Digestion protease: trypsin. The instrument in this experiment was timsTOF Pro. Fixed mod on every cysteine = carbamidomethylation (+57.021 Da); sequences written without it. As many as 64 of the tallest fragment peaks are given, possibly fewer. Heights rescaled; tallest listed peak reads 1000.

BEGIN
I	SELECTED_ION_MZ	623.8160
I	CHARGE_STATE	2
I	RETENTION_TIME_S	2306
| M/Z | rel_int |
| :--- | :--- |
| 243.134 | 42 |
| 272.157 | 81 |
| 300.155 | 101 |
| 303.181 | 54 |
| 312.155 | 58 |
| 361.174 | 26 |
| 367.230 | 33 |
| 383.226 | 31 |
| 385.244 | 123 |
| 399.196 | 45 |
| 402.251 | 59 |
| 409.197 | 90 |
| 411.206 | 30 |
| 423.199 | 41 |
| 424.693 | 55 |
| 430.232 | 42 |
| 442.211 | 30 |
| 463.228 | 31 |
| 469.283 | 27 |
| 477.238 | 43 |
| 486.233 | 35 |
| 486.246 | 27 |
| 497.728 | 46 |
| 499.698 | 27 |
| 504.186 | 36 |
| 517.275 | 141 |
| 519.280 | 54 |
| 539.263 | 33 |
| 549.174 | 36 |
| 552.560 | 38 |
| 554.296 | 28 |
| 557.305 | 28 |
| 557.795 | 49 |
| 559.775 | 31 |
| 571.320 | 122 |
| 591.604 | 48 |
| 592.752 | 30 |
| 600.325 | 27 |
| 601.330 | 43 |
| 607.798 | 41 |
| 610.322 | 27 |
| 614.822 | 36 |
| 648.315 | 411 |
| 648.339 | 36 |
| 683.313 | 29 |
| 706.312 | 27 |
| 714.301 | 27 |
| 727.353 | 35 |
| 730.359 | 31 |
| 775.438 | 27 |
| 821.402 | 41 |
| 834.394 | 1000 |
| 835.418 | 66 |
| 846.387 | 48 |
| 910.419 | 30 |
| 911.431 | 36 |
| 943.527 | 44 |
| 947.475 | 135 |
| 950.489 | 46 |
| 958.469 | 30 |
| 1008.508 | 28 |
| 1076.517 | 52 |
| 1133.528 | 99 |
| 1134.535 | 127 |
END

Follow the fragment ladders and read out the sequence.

With m/z 623.8160 and charge 2+, the precursor has a neutral mass of 1245.617 Da.

y ions, from the C-terminus, starting at water plus a proton (19.018):
y2 303.181: +284.163 = a mass that would fit Q + R
y3 402.251: +99.070 = V
y4 517.275: +115.024 = D
y5 648.315: +131.040 = M
y6 834.394: +186.079 = W
y7 947.475: +113.081 = L/I
y8 1076.517: +129.042 = E
y9 1133.528: +57.011 = G
Remainder from the last y ion to MH+: 113.10 = L/I

b ladder from the N-terminus, baseline proton = 1.007:
b ion 300.155: +299.148 = a mass that would fit L/I + W
b ion 730.359: +430.204 = an open gap

That gives LGELWMDV(284.163 Da); these steps do not settle the rest. L = Leu or Ile.

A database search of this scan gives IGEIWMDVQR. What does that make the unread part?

The gap of 284.163 is QR, calculated 284.160.
Whole peptide: calculated 1245.618 Da, measured 1245.617.

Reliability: 99%
Fragment matches: internal EI = 243.134; a3 = 272.157; b3 = 300.155; y2 = 303.181; y3 = 402.251; internal GEIW = 486.233; y4 = 517.275; p-H2O++ = 614.822; y5 = 648.315; b6 = 730.359; y6 = 834.394; y7 = 947.475; y8 = 1076.517; y9 = 1133.528; y9 isotope = 1134.535